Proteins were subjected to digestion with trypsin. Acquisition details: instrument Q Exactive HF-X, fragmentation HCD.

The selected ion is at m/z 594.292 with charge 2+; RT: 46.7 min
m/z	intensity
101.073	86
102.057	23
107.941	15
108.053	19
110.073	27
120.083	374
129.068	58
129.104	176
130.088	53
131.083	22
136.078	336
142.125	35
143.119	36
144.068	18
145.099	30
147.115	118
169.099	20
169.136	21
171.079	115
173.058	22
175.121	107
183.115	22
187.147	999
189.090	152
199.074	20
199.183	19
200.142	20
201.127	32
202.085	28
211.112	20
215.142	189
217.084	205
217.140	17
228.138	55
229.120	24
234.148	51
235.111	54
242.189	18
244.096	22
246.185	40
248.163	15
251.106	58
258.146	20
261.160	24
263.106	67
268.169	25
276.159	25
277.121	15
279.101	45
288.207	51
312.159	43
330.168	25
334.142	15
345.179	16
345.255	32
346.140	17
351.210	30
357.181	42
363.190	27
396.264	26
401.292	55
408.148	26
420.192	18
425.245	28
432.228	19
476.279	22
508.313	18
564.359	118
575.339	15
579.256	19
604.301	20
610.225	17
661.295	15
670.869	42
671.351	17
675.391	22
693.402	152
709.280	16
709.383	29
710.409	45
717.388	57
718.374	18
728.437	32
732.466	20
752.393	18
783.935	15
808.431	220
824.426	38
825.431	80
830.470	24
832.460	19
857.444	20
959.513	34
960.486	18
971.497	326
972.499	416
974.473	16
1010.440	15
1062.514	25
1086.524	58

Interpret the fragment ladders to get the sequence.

The 2+ precursor at m/z 594.292 corresponds to a neutral mass of 1186.569 Da.

y ions in order from the C-terminus, measured from water plus a proton (19.018):
y1 175.121: +156.103 = R
y2 288.207: +113.086 = L/I
y3 401.292: +113.085 = L/I
y4 564.359: +163.067 = Y
y5 693.402: +129.043 = E
y6 808.431: +115.029 = D
y7 971.497: +163.066 = Y
y8 1086.524: +115.027 = D
From the last y ion to the intact peptide (MH+): 101.05 = T

The spectrum matches TDYDEYLIR, whose calculated mass is 1186.551 Da. The masses do not tell L from I, so that choice is not read from the ladders.

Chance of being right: 99%
Interpreted peaks: 136.078 immonium Y; 971.497 y7; 808.431 y6; 217.084 b2; 189.090 a2; 693.402 y5; 564.359 y4; 175.121 y1; 1086.524 y8; 401.292 y3; 288.207 y2; 408.148 int(YDE); 102.057 immonium E; 675.391 y5-H2O; 199.074 b2-H2O
Another precursor seems to contribute: LNEIIDDLNK (2+, m/z 593.83): 147.115 y1; 228.138 b2; 261.160 y2; 357.181 b3; 604.301 y5; 717.388 y6; 830.470 y7; 959.513 y8